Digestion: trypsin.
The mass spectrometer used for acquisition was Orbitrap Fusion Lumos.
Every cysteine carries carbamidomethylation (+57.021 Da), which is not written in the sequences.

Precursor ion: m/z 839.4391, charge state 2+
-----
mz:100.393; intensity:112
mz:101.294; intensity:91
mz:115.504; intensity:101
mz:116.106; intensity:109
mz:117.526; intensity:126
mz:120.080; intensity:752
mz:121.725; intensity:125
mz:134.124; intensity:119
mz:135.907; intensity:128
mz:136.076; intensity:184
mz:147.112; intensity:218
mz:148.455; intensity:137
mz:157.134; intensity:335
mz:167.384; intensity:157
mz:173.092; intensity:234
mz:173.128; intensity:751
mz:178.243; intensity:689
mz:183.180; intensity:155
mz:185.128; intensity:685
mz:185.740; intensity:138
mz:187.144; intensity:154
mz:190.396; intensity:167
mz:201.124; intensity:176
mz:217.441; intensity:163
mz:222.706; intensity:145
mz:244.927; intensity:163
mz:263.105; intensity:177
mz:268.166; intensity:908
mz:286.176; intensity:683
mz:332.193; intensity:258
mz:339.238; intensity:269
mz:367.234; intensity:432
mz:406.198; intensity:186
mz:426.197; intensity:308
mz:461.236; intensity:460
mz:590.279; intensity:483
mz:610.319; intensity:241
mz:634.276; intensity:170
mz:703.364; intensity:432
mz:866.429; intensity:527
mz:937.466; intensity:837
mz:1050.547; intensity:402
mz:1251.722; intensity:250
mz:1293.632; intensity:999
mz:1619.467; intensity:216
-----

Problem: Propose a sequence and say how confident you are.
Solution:
1. IATVGDAIAYIQ[+0.9840]ENAK (confidence 0.99)

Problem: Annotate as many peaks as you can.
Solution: [(147.11, "y1"), (332.19, "y3"), (461.24, "y4"), (590.28, "y5"), (703.36, "y6"), (866.43, "y7"), (937.47, "y8"), (1050.55, "y9"), (1293.63, "y12"), (185.13, "b2"), (286.18, "b3"), (201.12, "y2-NH3"), (268.17, "b3-H2O"), (367.23, "b4-H2O"), (610.32, "b7-H2O"), (157.13, "a2"), (173.09, "int(AT)"), (406.20, "int(YIQ[+0.9840])"), (136.08, "Y immonium")]

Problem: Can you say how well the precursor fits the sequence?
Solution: The error is +0.9 ppm, given a calculated m/z of 839.4383.

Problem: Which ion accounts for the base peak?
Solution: m/z 1293.632 is y12: the last 12 residues (GDAIAYIQENAK), charge 1+.

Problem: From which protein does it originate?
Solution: Acyl carrier protein (acpP, A0A0H5AYS5), residues 63 to 78.